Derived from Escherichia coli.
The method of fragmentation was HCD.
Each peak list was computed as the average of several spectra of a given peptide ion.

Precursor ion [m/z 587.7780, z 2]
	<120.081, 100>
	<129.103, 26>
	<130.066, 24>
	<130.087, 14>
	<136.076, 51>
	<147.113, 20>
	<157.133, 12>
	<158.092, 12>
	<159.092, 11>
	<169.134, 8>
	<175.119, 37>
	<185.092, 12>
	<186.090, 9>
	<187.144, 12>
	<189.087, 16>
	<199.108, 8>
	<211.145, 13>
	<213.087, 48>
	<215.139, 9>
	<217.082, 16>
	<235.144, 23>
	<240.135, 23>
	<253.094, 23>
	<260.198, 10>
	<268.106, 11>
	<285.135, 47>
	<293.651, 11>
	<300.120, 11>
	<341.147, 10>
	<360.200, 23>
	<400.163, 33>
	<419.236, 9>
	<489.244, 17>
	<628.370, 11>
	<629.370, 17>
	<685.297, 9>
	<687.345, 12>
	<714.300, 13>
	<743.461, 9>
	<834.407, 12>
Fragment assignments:
175.119 → y(1) +R
360.200 → y(3) +NA
489.244 → y(4) +E
293.651 → y(5)^2+ +P
687.345 → y(6) +T
834.407 → y(7) +F
341.147 → b(3) +QPD
158.092 → y(1)-NH3
285.135 → y(5)-NH3^2+
120.081 → imm F
Best match: QPDFTPENAR
ID confidence: near certain
Could also be: n/a
Elemental formula: C50H75N15O18
Monoisotopic mass: 1173.5415 Da
Intensity explained: 35%
Bonds covered: 6 of 9